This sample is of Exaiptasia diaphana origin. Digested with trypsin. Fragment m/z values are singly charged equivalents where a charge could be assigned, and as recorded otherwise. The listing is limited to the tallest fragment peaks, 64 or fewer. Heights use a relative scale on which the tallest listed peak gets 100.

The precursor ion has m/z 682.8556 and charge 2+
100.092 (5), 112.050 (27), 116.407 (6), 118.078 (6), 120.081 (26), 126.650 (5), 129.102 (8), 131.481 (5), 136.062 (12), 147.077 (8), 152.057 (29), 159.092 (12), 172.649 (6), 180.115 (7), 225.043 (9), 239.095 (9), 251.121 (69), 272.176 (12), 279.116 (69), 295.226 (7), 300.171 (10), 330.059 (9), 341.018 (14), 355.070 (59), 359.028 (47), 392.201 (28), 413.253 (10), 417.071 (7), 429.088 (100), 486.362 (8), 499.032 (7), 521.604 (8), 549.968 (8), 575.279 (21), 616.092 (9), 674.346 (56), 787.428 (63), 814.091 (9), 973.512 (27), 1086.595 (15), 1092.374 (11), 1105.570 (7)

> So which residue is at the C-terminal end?
Glutamine (Q)

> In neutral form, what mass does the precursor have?
1363.697 Da [(m/z − 1.00728) × 2].

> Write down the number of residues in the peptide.
Residues: 11.

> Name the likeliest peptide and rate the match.
MFLWLVDKANQ (very strong)

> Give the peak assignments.
- 120.081: imm F
- 147.077: y1
- 159.092: imm W
- 251.121: a2
- 272.176: int. LW-CO
- 279.116: b2
- 300.171: int. LW
- 392.201: b3
- 413.253: int. LWL
- 575.279: y5
- 674.346: y6
- 787.428: y7
- 973.512: y8
- 1086.595: y9